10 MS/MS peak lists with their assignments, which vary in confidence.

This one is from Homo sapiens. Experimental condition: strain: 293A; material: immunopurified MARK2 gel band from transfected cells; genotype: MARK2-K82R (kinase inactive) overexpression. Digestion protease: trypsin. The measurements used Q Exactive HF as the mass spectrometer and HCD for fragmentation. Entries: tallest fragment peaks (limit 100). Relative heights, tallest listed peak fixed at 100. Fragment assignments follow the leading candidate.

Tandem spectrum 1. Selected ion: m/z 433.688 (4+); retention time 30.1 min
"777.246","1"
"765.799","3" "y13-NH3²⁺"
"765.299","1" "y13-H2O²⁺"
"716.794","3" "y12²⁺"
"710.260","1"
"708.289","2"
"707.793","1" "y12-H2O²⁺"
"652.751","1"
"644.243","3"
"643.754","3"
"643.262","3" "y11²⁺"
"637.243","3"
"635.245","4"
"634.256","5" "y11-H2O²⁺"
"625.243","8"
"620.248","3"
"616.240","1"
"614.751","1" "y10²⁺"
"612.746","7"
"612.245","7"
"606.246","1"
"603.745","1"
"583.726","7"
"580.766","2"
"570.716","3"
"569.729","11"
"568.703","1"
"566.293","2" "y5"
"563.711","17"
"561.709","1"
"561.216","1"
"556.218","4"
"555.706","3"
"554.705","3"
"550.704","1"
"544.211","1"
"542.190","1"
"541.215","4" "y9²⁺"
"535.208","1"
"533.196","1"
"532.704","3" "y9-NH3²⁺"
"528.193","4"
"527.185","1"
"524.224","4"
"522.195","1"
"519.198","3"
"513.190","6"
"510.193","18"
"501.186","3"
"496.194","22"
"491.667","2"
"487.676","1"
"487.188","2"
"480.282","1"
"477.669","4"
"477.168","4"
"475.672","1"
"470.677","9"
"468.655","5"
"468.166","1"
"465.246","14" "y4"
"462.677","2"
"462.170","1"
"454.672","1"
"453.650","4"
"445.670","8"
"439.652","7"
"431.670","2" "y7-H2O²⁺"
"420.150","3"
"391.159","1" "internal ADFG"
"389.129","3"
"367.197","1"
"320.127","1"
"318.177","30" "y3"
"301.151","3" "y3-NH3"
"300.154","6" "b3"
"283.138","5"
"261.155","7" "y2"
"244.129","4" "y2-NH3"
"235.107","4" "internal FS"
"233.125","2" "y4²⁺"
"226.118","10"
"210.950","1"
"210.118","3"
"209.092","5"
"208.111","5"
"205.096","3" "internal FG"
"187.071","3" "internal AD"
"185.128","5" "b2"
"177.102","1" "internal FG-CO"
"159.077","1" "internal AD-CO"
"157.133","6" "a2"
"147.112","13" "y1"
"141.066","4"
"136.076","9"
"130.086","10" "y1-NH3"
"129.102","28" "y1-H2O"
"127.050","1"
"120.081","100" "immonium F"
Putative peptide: IADFGFSNEFTFGNK with a calcium ion in place of two protons (+37.947 Da); the site is not settled
Estimated confidence: 90%

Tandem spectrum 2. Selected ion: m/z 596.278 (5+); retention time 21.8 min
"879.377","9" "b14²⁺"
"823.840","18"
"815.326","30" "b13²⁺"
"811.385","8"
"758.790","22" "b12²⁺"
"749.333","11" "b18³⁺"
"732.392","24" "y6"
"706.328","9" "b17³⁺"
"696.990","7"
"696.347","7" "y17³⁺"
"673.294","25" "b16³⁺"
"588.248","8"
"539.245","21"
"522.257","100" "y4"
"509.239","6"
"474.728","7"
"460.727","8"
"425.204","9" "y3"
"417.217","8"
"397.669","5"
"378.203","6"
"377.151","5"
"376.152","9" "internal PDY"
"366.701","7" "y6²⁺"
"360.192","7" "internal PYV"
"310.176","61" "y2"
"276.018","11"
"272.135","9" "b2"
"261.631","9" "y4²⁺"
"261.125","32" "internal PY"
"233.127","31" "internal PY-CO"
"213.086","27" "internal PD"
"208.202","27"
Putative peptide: DRW(+31.99)MNVGHEDDELKPYVEPLPDYK
Estimated confidence: 20%
Could also be: DRWM(+31.99)NVGHEDDELKPYVEPLPDYK 15%

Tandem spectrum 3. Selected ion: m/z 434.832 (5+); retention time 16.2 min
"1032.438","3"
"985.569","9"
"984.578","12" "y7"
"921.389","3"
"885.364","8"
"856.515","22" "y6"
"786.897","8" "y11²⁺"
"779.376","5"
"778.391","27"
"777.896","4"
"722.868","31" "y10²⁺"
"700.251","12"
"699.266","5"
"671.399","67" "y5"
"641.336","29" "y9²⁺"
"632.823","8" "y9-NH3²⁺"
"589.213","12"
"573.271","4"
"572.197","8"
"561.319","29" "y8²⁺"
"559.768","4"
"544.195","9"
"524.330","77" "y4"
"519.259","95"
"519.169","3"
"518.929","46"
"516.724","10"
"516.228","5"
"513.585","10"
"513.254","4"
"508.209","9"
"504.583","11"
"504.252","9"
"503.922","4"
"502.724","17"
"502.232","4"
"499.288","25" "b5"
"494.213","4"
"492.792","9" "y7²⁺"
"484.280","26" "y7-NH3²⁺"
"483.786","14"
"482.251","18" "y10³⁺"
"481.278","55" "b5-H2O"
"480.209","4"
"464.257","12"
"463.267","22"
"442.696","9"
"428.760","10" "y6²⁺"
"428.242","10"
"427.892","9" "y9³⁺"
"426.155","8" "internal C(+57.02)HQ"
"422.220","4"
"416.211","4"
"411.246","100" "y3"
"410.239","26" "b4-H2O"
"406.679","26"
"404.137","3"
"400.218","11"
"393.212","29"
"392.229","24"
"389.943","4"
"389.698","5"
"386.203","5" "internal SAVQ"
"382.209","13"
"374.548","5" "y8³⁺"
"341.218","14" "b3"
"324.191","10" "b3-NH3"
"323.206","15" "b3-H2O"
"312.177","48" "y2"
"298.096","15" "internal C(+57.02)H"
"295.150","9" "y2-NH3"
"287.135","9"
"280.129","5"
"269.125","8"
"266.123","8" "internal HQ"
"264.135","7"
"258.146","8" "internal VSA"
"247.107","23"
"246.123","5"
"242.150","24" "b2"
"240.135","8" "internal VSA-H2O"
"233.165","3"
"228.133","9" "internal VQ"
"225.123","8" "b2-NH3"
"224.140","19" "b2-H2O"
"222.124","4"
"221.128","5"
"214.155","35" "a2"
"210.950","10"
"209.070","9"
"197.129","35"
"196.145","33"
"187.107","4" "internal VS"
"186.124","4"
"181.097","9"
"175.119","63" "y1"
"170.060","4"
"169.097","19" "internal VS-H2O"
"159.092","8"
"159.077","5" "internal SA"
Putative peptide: QIVSAVQYC(+57.02)HQK(+57.02)FIVHR
Estimated confidence: 90%

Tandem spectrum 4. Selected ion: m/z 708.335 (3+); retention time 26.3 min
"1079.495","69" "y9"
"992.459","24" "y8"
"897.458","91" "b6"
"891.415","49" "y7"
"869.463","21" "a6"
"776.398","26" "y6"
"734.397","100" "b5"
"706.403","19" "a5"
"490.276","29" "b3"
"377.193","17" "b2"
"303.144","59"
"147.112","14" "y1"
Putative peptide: (+57.02)-YRIPFYM(+15.99)STDC(+57.02)ENLLK
Estimated confidence: 75%

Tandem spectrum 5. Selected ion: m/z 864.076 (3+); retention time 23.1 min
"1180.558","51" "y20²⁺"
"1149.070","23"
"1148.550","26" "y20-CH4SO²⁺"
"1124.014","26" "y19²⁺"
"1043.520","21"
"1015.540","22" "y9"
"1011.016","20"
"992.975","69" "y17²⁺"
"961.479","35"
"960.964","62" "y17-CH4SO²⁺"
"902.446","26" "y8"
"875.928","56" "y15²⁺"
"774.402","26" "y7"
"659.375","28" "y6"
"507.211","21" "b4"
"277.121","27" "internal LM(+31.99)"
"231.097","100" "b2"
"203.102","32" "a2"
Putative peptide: TELM(+31.99)VSM(+15.99)GYTREEIQDSLVGQR
Estimated confidence: 40%

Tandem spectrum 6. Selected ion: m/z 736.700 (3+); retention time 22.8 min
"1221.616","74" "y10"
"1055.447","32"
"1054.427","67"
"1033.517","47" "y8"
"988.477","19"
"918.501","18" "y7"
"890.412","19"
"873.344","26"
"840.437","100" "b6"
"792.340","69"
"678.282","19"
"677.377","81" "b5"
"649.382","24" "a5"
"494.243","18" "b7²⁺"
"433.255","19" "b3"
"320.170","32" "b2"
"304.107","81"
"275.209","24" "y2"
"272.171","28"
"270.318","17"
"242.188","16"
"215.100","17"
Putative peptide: YRIPFYM(+15.99)STDC(+57.02)E(+14.02)NLLKK
Estimated confidence: 65%
Could also be: YRIPFYM(+15.99)STDC(+57.02)ENLLK(+14.02)K 10%

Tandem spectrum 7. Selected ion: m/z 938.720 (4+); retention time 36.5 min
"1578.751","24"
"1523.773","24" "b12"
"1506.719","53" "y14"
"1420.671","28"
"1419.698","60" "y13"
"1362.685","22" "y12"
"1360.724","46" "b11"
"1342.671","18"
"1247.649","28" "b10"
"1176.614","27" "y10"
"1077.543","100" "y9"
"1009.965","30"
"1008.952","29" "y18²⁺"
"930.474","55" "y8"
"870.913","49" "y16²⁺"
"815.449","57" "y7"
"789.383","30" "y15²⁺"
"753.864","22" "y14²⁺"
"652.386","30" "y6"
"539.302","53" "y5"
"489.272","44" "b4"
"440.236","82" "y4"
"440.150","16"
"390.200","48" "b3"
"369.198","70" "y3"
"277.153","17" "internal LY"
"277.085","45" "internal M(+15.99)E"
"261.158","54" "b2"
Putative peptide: LFEVIETEK(+57.02)TLYLVM(+15.99)EYASGGEVFDYLVAHGR
Estimated confidence: 30%
Could also be: LFEVIE(+57.02)TEKTLYLVM(+15.99)EYASGGEVFDYLVAHGR 20%; LFEVIETE(+57.02)KTLYLVM(+15.99)EYASGGEVFDYLVAHGR 20%

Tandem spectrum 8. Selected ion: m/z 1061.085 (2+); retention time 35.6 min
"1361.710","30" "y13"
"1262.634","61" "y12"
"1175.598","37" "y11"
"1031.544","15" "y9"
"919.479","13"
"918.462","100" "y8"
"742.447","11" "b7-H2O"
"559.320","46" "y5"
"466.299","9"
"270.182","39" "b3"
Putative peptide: GVILYTLVSGSLPFDGQNLK
Estimated confidence: 90%

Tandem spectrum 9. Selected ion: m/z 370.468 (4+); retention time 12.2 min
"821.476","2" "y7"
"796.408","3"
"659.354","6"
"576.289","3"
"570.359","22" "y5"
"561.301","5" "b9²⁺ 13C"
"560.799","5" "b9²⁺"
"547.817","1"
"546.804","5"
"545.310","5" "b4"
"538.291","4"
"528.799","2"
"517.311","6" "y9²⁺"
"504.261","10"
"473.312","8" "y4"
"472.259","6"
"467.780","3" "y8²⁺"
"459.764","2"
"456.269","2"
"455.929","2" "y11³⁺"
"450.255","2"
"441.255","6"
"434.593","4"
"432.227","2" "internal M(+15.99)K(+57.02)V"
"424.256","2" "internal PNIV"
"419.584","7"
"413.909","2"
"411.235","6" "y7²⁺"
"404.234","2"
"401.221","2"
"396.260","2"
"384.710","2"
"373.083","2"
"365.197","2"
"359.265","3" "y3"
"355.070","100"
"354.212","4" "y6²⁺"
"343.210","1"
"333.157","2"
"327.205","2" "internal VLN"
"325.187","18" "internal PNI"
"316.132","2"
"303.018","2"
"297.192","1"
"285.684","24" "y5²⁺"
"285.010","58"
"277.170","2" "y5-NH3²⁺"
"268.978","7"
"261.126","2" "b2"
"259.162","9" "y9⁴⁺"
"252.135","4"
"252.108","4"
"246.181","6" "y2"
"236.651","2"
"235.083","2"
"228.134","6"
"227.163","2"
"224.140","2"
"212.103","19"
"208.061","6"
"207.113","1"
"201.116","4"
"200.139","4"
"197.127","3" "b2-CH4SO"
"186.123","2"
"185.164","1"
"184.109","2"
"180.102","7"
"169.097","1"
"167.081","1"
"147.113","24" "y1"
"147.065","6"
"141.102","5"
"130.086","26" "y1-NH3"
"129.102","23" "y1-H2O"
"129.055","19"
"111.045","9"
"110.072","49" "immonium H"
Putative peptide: IM(+15.99)K(+57.02)VLNHPNIVK
Estimated confidence: 55%
Could also be: (+57.02)-IM(+15.99)KVLNHPNIVK 15%

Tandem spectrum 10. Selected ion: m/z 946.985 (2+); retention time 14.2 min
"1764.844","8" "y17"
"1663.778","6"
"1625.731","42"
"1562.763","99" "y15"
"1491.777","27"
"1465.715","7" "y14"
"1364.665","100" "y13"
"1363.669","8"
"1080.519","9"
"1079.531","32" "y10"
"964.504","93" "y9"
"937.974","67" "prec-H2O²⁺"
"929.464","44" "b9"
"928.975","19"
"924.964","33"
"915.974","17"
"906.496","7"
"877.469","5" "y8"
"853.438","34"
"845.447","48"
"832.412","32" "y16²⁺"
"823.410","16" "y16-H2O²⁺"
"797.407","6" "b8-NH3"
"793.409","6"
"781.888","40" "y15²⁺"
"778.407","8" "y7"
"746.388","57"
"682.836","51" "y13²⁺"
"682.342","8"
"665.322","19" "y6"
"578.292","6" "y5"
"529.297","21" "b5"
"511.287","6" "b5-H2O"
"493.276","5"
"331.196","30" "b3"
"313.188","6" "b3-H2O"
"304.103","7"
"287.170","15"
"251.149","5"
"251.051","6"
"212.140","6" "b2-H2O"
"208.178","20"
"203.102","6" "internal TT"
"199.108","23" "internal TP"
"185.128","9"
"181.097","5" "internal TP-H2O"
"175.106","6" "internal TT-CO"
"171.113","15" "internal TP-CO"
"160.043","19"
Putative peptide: KTTPTPSTN(+0.98)SVLSTSTNR
Estimated confidence: 99%